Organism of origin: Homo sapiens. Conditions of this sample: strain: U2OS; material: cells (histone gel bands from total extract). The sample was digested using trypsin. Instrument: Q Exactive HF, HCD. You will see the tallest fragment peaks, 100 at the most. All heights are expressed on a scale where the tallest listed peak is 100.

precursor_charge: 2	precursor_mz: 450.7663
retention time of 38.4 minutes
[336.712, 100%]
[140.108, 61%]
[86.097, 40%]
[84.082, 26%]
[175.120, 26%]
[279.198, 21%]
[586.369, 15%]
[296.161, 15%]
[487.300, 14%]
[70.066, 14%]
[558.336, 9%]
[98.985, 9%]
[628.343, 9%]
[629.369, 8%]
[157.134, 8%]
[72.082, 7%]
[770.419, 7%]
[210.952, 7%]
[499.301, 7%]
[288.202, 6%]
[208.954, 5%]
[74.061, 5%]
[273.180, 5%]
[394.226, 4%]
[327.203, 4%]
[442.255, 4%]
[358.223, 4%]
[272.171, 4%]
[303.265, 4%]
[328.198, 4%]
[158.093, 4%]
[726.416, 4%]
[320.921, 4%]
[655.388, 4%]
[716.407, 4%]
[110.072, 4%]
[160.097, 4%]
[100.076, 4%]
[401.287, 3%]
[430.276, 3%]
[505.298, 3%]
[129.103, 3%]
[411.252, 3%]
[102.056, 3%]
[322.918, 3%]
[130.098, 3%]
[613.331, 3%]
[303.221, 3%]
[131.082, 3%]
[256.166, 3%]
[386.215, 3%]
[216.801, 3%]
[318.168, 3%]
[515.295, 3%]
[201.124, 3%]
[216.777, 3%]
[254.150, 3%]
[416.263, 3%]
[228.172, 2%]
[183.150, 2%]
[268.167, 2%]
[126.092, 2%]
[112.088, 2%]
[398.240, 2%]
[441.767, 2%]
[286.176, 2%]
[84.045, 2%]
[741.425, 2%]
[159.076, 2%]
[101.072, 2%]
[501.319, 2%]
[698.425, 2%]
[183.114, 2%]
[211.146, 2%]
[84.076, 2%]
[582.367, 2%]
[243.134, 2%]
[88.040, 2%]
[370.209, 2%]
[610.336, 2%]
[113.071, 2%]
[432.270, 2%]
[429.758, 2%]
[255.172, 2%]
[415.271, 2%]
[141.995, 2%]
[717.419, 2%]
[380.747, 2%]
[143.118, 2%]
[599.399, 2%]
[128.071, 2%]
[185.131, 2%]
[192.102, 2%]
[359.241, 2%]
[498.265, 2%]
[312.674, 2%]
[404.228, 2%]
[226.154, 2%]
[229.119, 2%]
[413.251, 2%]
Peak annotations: 175.120 (y1 +R); 288.202 (y2 +L); 416.263 (y3 +Q); 487.300 (y4 +A); 558.336 (y5 +A); 716.407 (y7 +AS); 256.166 (b2 +K(+56.03)A); 613.331 (b6); 726.416 (b7 +L); 158.093 (y1-NH3); 628.343 (y6-NH3); 157.134 (a1); 228.172 (a2); 698.425 (a7); 441.767 (prec-H2O^2); 442.255 (prec-NH3^2); 84.045 (Imm-Q-NH3); 86.097 (Imm-L/I); 101.072 (Imm-Q); 112.088 (Imm-R-NH3)
Potential peptides:
- K(+56.03)ASAAQLR (0.85)
Modifications: propionylation on K1 | Calculated mass: 899.5189 Da | Error: -0.9 ppm | Share of listed intensity explained: 24% | Bond coverage: 7 of 7 | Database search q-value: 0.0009 | Protein's organism: Homo sapiens | Neutral mass: 899.518 Da